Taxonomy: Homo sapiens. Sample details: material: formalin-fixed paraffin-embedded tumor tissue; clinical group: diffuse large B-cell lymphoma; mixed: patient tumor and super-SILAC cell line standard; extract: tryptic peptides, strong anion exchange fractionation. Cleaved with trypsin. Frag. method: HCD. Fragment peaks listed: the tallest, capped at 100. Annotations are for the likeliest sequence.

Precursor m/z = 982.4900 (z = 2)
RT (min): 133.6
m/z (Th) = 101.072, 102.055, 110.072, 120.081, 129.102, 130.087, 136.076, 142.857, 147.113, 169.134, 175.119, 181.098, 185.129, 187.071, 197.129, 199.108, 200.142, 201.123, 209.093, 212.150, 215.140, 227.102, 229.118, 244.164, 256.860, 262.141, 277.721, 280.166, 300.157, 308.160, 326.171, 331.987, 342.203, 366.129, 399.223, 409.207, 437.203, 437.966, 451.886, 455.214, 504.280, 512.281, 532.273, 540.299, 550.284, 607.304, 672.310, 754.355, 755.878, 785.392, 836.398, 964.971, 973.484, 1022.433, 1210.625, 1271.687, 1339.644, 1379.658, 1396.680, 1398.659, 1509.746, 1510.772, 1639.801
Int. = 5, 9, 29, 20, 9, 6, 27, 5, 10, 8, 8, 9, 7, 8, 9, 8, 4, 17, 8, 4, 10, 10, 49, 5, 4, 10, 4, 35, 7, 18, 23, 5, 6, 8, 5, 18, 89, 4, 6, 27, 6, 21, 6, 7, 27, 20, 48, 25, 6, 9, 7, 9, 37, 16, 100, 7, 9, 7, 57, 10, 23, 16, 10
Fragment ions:
102.055: a1
110.072: imm H
129.102: y1-18
130.087: y1-17
147.113: y1
169.134: int. PV-28
187.071: int. GQ[+0.9840]
197.129: int. PV
199.108: a2
201.123: int. VE-28
209.093: b2-18
215.140: int. TL
227.102: b2
229.118: int. VE
262.141: y2
300.157: int. ELG
308.160: b3-18
326.171: b3
342.203: int. VEL
399.223: int. VELG
437.203: b4-18
455.214: b4
512.281: y4
550.284: b5-18
607.304: b6-18
672.310: y5
754.355: b7
785.392: y6
973.484: parent-18^2
1210.625: y10
1339.644: y11
1379.658: y12-17
1396.680: y12
1509.746: y13
Best hit: EPVELGQ[+0.9840]PNTLIC[+57.0215]HIDK (99%)
Formula: C85H138N22O29S
Intensity explained: 73%
Cleavages seen: 11 of 16
Order not fixed by the main ion series: E1-P2, P8-L11, H14-I15